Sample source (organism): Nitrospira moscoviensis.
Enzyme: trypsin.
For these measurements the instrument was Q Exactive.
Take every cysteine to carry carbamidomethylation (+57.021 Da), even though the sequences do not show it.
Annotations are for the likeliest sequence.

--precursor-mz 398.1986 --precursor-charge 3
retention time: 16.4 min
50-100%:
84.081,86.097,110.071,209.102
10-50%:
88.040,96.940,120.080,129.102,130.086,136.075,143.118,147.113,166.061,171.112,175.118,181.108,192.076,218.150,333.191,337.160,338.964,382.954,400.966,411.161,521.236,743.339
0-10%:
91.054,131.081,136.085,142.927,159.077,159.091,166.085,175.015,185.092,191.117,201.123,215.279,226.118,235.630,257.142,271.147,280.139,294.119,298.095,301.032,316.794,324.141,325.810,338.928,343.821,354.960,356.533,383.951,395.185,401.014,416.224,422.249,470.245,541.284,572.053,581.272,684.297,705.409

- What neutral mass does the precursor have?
  That works out to 1191.574 Da: (m/z − 1.00728) × 3.

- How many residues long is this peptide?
  11 residues.

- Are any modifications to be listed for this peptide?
  No modification to report.

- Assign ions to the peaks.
  147.113: y1 +K, 333.191: y2 +W, 470.245: y3 +H, 235.630: y3^2, 541.284: y4 +A, 271.147: y4^2, 743.339: y6 +SD, 209.102: b2 +AH, 280.139: b3 +A, 337.160: b4 +G, 129.102: y1-18, 130.086: y1-17, 181.108: a2, 411.161: int(SDAH), 84.081: K-17 immonium, 86.097: L/I immonium, 88.040: D immonium, 110.071: H immonium, 159.091: W immonium

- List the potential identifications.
  AHAGISDAHWK, near certain, 99%

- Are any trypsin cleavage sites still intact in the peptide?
  None.